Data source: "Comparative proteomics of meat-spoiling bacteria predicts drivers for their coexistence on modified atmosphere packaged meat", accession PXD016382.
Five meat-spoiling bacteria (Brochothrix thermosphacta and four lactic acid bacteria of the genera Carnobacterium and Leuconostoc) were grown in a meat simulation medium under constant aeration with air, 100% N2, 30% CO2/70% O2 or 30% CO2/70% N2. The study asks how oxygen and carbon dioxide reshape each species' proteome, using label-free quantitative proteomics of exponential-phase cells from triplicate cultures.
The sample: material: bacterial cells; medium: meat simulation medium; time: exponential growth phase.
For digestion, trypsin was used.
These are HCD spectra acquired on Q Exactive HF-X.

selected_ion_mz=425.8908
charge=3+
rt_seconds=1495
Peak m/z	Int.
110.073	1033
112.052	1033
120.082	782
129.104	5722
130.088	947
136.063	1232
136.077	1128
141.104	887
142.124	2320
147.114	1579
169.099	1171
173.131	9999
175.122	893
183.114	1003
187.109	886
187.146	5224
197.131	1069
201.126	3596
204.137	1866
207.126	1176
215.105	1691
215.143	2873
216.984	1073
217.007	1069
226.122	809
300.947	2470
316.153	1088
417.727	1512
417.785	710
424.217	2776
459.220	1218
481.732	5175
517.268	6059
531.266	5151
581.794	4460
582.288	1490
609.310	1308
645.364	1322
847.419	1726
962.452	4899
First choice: ITVDSDKPSE[+57.0215]K
Certainty: 70%
Runners-up: anything else, 30%
Observed mass: 1274.651 Da
Annotated peaks:
m/z 129.104: y(1)-H2O
m/z 130.088: y(1)-NH3
m/z 147.114: y(1)
m/z 173.131: int. TV-CO
m/z 183.114: int. TV-H2O
m/z 187.109: int. VD-CO
m/z 187.146: a(2)
m/z 197.131: b(2)-H2O
m/z 201.126: int. TV
m/z 215.105: int. VD
m/z 215.143: b(2)
m/z 316.153: y(2)-NH3
m/z 424.217: y(7) 2+
m/z 481.732: y(8) 2+
m/z 517.268: y(4)
m/z 531.266: y(9) 2+
m/z 581.794: y(10) 2+
m/z 645.364: y(5)
m/z 847.419: y(7)
m/z 962.452: y(8)